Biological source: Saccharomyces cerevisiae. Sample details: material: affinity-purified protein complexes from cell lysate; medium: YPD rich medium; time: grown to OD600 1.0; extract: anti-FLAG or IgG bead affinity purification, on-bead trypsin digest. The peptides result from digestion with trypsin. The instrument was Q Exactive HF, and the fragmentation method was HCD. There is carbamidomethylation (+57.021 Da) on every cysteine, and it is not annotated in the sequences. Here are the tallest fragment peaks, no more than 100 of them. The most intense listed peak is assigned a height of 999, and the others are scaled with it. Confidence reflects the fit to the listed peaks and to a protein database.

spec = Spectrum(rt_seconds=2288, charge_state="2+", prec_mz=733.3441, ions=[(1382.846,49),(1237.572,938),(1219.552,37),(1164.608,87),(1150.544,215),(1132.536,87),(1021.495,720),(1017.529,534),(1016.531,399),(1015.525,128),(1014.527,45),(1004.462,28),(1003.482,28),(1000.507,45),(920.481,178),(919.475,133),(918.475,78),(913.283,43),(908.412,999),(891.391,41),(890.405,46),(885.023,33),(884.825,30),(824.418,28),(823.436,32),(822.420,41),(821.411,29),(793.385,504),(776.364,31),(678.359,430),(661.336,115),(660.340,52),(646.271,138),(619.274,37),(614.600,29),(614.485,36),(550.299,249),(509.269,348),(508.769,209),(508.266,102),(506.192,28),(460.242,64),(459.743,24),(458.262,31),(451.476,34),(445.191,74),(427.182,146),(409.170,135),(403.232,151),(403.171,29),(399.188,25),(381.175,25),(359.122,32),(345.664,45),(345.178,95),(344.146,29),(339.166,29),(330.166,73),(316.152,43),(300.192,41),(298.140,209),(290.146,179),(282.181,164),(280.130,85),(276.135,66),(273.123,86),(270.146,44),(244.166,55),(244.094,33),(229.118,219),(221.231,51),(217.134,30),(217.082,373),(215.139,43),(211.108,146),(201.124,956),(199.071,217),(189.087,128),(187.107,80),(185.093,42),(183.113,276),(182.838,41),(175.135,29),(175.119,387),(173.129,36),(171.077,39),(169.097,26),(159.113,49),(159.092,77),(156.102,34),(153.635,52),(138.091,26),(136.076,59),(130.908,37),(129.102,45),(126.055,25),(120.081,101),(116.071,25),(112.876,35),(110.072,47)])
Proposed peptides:
1. EVSELDDQFIDR	99%
Modified residues: none; Chemical formula: C62H96N16O25; Monoisotopic mass: 1464.6733 Da; Share of listed intensity explained: 63%; Backbone bonds with an ion: 10 of 11; Protein: Sphingolipid long chain base-responsive protein PIL1 (PIL1, P53252); Organism: Saccharomyces cerevisiae
Labelled peaks: y1 +R at 175.12, y2 +D at 290.15, y3 +I at 403.23, y4 +F at 550.30, y5 +Q at 678.36, y6 +D at 793.39, y7 +D at 908.41, y8 +L at 1021.50, y9 +E at 1150.54, y10 +S at 1237.57, b2 +EV at 229.12, b3 +S at 316.15, b4 +E at 445.19, y2-NH3 at 273.12, y5-NH3 at 661.34, y6-NH3 at 776.36, y7-H2O at 890.41, y7-NH3 at 891.39, y8-H2O at 1003.48, y8-NH3 at 1004.46, y9-H2O at 1132.54, y10-H2O at 1219.55, b2-H2O at 211.11, b3-H2O at 298.14, b4-H2O at 427.18, a2 at 201.12, internal VS-CO at 159.11, internal VS-H2O at 169.10, internal VS at 187.11, internal SE-CO at 189.09, internal SE-H2O at 199.07, internal SE at 217.08, internal DQ at 244.09, internal QF at 276.14, internal SEL at 330.17, internal LDD at 344.15, internal DDQ at 359.12, internal DDQF at 506.19, F immonium at 120.08